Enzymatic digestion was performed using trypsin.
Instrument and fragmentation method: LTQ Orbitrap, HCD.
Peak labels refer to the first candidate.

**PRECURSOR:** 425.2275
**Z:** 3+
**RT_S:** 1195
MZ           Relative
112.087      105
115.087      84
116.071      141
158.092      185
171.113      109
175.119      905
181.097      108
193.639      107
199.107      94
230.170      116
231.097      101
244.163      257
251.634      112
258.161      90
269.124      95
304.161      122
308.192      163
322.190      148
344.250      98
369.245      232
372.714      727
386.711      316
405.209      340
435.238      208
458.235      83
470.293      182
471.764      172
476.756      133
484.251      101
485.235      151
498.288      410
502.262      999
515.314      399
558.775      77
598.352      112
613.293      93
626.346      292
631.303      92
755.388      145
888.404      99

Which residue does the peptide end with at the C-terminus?
It is arginine (R).

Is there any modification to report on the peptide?
Yes. On the peptide: a TMT 6/10/11-plex tag on the N-terminus.

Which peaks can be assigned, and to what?
112.087 [Imm-R-NH3]; 158.092 [y1-NH3]; 171.113 [int PT-CO]; 175.119 [y1]; 181.097 [int PT-H2O]; 193.639 [b1 2+]; 199.107 [int PT]; 230.170 [tag ion]; 231.097 [int TE]; 251.634 [y4 2+]; 258.161 [b2 2+]; 304.161 [y2]; 322.190 [b3 2+]; 386.711 [b4 2+]; 405.209 [y3]; 435.238 [b5 2+]; 476.756 [b6-H2O 2+]; 484.251 [y4-H2O]; 485.235 [y4-NH3]; 498.288 [b2-NH3]; 502.262 [y4]; 515.314 [b2]; 613.293 [y5-H2O]; 626.346 [b3-NH3]; 631.303 [y5]; 755.388 [b4-NH3]; 888.404 [y7]

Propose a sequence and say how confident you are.
* (+229.16)-REQEPTER - 99%